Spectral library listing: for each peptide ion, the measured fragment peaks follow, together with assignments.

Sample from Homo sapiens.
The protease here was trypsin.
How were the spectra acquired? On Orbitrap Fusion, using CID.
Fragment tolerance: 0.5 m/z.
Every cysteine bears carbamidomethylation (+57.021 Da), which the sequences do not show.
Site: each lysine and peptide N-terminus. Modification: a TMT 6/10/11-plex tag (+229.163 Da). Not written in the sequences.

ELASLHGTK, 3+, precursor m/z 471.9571
BEGIN PEAKS
195.20[4],
230.24[3],
327.42[29] (y4-H2O++),
336.43[44] (y4++),
359.34[3],
375.40[4],
376.34[12] (y1),
392.97[2] (y5++),
418.85[2],
426.97[16],
431.97[4],
440.94[58] (b6++),
454.15[4],
455.31[3],
456.08[2],
457.31[5],
460.27[35] (b7-H2O++ or y2-NH3),
465.43[2],
466.13[90] (parent-H2O+++),
477.42[13] (y2),
478.41[3] (y2 M+1),
510.98[2],
516.37[15] (y3-H2O),
517.42[2],
519.96[8] (b8++),
529.02[2],
533.38[3],
534.41[100] (y3),
535.50[12] (y3 M+1),
543.31[3] (b3),
612.34[6],
619.62[4],
628.62[17],
630.36[18] (b4),
631.46[4] (b4 M+1),
671.31[8] (y4),
715.45[4],
725.70[24],
742.37[2],
743.67[75] (b5)
END PEAKS
Reliability: fairly high

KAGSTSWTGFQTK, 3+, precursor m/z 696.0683
BEGIN PEAKS
376.41[31] (y1),
447.37[20],
452.51[15] (b5++),
477.48[51] (y2),
481.97[15],
487.03[15] (b6-H2O++),
496.03[46] (b6++),
552.73[22],
574.98[52],
580.35[25],
588.82[81] (b7++),
591.51[19],
605.62[45] (y3),
617.47[24],
625.56[22],
630.57[21] (a2 or b8-H2O++),
639.50[94] (b8++),
647.13[17],
659.03[30] (b9-H2O++),
660.78[33],
663.45[15],
667.96[69] (b9++),
669.49[23],
675.14[60],
681.54[22],
684.36[38],
727.59[33],
741.62[48] (b10++),
748.80[17],
752.63[27] (y4),
805.61[64] (b11++),
809.77[100] (y5),
820.23[38],
855.96[27] (b12++),
876.41[14],
910.34[41],
964.52[43],
965.47[35],
966.45[35],
990.66[14] (b6)
END PEAKS
Reliability: high

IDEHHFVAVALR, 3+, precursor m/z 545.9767
BEGIN PEAKS
376.26[24],
417.32[32],
431.36[100] (b5++),
456.98[93] (y8++),
458.30[65] (y4 or b2),
459.32[13],
488.29[10],
489.39[13],
491.00[38],
497.35[46],
504.90[79] (b6++),
510.62[10],
514.59[12],
523.82[13],
525.49[71] (y9++),
528.12[21],
529.36[42] (y5),
530.70[29],
533.56[12],
534.28[15],
535.11[10],
537.16[66],
539.84[16],
554.50[12] (b7++),
572.50[10],
581.14[33],
587.28[28] (b3),
589.99[61] (y10++ or b8++),
595.37[39],
625.23[10],
628.41[69] (y6),
629.52[19] (y6 M+1),
639.47[12] (b9++),
675.01[17] (b10++),
724.30[82] (b4),
725.36[18] (b4 M+1),
740.01[16],
775.36[70] (y7),
776.47[19] (y7 M+1),
912.45[10] (y8)
END PEAKS
Reliability: high